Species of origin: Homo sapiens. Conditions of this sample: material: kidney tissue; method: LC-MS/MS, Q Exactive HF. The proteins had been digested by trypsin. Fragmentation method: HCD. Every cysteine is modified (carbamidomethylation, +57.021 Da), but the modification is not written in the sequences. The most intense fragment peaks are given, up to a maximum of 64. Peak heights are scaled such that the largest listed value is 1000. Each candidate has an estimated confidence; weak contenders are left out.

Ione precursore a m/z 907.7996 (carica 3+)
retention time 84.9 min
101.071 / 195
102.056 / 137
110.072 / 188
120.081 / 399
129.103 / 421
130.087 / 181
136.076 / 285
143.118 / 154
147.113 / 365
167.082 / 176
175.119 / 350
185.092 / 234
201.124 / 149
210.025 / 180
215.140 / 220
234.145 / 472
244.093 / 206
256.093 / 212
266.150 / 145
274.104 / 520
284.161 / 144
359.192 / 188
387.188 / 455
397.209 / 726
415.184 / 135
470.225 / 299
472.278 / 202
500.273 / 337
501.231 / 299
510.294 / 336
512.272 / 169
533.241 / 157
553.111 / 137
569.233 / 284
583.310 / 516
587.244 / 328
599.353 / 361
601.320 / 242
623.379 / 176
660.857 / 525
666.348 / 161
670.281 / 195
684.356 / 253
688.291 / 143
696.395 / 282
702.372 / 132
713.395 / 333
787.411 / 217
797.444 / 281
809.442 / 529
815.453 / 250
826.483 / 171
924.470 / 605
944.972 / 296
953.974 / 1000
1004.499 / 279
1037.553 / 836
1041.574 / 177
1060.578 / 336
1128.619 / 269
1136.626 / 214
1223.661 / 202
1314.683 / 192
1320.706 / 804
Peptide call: ASDLLTLTPGGSGSGSPSVLDGEIIYSK, 99%
Modifications: none | Molecular formula: C118H193N29O44 | Calculated mass: 2720.3756 Da | Precursor error: +0.5 ppm | Source protein: TBC1 domain family member 16 (TBC1D16, Q8TBP0) | Protein positions: 14-41 | Organism: Homo sapiens | Measured neutral mass: 2720.377 Da | Order not fixed by the main ion series: A1-D3, P9-S16, G22-E23
Explained peaks: 953.974 [y20^2]; 1037.553 [y9]; 1320.706 [y12]; 397.209 [y3]; 924.470 [y8]; 809.442 [y7]; 660.857 [y12^2]; 274.104 [b3]; 583.310 [b6-H2O]; 234.145 [y2]; 387.188 [b4]; 129.103 [y1-H2O]; 147.113 [y1]; 500.273 [b5]; 510.294 [y4]; 944.972 [y20-H2O^2]; 136.076 [Y immonium]; 696.395 [b7-H2O]; 797.444 [b8-H2O]; 1004.499 [y21^2]; 815.453 [b8]; 601.320 [b6]; 185.092 [int. SP]; 215.140 [int. LT]; 1136.626 [y10]; 256.093 [b3-H2O]; 1223.661 [y11]; 472.278 [a5]; 359.192 [a4]; 130.087 [y1-NH3]; 623.379 [y5]; 167.082 [int. SP-H2O]; 512.272 [int. PSVLD]; 266.150 [int. PSV-H2O]; 284.161 [int. PSV]; 102.056 [E immonium]; 415.184 [int. LDGE]